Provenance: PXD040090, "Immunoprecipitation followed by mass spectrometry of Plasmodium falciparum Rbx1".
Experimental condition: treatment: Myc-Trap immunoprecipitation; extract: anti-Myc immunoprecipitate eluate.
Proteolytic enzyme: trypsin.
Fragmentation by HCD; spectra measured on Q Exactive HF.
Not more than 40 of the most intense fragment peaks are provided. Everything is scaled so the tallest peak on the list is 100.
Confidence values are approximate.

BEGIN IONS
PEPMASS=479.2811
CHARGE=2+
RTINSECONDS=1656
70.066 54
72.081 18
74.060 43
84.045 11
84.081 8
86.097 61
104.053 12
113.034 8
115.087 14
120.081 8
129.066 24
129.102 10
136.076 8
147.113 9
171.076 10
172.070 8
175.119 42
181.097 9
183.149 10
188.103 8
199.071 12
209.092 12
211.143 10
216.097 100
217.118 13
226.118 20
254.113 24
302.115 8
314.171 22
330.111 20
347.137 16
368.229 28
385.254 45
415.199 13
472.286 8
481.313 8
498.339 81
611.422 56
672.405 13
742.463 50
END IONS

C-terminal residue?
Arginine, i.e. R.

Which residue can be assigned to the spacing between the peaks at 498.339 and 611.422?
A difference of 113.083 is observed; it matches leucine or isoleucine (L/I), residue mass 113.084.

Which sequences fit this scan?
#1 TNMILPLR 0.99

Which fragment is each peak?
70.066 [imm. P], 74.060 [a1], 86.097 [imm. L/I], 104.053 [imm. M], 175.119 [y1], 183.149 [int(LP-28)], 188.103 [a2], 199.071 [b2-17], 211.143 [int(LP)], 216.097 [b2], 330.111 [b3-17], 347.137 [b3], 368.229 [y3-17], 385.254 [y3], 481.313 [y4-17], 498.339 [y4], 611.422 [y5], 742.463 [y6]

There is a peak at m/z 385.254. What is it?
m/z 385.254: y3, the last 3 residues (PLR), charge 1+.

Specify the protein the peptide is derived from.
Uncharacterized protein (PF3D7_0520800, A0A5K1K8L5), residues 342 to 349.

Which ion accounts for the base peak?
For m/z 216.097, the assignment is b2: the first 2 residues (TN), charge 1+.